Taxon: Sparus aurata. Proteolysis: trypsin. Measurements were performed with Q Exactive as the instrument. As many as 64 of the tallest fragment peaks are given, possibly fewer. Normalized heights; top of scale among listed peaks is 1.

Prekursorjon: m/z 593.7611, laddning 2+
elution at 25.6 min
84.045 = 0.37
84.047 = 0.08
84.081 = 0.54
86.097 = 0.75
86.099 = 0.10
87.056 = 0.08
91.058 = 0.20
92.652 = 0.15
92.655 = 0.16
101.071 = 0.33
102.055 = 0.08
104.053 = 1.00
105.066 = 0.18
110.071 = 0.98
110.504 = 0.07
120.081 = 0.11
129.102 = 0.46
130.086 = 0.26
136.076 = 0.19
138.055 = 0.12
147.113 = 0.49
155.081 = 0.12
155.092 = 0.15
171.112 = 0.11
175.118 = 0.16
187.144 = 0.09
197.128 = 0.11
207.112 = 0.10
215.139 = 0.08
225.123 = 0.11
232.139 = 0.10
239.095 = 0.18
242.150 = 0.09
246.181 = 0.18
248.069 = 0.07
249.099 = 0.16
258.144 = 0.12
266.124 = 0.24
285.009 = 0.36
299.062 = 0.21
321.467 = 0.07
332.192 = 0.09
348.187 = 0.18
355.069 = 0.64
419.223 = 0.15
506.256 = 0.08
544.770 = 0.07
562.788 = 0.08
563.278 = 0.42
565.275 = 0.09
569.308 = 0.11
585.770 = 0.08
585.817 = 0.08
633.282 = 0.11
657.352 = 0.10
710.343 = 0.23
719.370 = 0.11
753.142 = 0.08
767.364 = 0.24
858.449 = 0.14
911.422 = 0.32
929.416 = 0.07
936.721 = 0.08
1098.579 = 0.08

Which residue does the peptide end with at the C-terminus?
It is lysine (K).

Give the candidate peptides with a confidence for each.
SGMGSGFGSAGGSK
How sure: very strong, 99%

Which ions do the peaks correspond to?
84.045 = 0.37 ?
84.047 = 0.08 ?
84.081 = 0.54 immonium K-NH3
86.097 = 0.75 ?
86.099 = 0.10 ?
87.056 = 0.08 ?
91.058 = 0.20 ?
92.652 = 0.15 ?
92.655 = 0.16 ?
101.071 = 0.33 ?
102.055 = 0.08 ?
104.053 = 1.00 immonium M
105.066 = 0.18 ?
110.071 = 0.98 ?
110.504 = 0.07 ?
120.081 = 0.11 immonium F
129.102 = 0.46 y1-H2O+
130.086 = 0.26 y1-NH3+
136.076 = 0.19 ?
138.055 = 0.12 ?
147.113 = 0.49 y1+
155.081 = 0.12 ?
155.092 = 0.15 ?
171.112 = 0.11 ?
175.118 = 0.16 ?
187.144 = 0.09 ?
197.128 = 0.11 ?
207.112 = 0.10 ?
215.139 = 0.08 ?
225.123 = 0.11 ?
232.139 = 0.10 ?
239.095 = 0.18 ?
242.150 = 0.09 ?
246.181 = 0.18 ?
248.069 = 0.07 ?
249.099 = 0.16 ?
258.144 = 0.12 ?
266.124 = 0.24 ?
285.009 = 0.36 ?
299.062 = 0.21 ?
321.467 = 0.07 ?
332.192 = 0.09 ?
348.187 = 0.18 y4+
355.069 = 0.64 ?
419.223 = 0.15 y5+
506.256 = 0.08 y6+
544.770 = 0.07 ?
562.788 = 0.08 ?
563.278 = 0.42 y7+
565.275 = 0.09 ?
569.308 = 0.11 ?
585.770 = 0.08 ?
585.817 = 0.08 ?
633.282 = 0.11 ?
657.352 = 0.10 ?
710.343 = 0.23 y8+
719.370 = 0.11 ?
753.142 = 0.08 ?
767.364 = 0.24 y9+
858.449 = 0.14 ?
911.422 = 0.32 y11+
929.416 = 0.07 ?
936.721 = 0.08 ?
1098.579 = 0.08 ?

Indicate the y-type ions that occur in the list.
y1, y4, y5, y6, y7, y8, y9 and y11.

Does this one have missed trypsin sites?
No.